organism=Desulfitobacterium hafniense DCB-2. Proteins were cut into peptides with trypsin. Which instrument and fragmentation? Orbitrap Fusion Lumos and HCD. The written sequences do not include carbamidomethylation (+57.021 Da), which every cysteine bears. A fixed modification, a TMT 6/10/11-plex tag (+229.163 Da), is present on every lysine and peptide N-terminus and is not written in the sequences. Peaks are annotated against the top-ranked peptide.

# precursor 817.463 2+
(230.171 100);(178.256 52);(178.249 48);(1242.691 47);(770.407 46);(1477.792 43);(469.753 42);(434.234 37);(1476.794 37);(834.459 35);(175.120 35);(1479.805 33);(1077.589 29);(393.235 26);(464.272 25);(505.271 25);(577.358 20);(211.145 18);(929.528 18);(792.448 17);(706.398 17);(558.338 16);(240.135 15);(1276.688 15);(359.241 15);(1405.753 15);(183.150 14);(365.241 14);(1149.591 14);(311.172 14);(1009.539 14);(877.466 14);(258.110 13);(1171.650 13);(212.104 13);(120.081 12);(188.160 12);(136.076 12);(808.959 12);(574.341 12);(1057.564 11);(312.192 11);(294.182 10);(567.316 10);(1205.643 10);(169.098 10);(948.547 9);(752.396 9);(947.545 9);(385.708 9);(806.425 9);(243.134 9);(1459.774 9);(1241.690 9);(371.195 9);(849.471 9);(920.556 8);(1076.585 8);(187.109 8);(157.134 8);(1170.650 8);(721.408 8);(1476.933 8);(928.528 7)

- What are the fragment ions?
  175.12,y1+ +R
359.24,y3+ +LA
558.34,y5+ +QA
928.53,y8+ +QLE
1057.56,y9+ +E
1170.65,y10+ +L
1241.69,y11+ +A
393.24,b1+ +Y
464.27,b2+ +A
577.36,b3+ +L
706.40,b4+ +E
834.46,b5+ +Q
947.55,b6+ +L
1076.59,b7+ +E
929.53,b6-H2O+
365.24,a1+
371.20,int(LEQ)
136.08,Y immonium
230.17,tag ion
948.55,b6+ 13C

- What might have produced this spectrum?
  * YALEQLEQALAR (high)

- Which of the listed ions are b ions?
  b1, b2, b3, b4, b5, b6 and b7.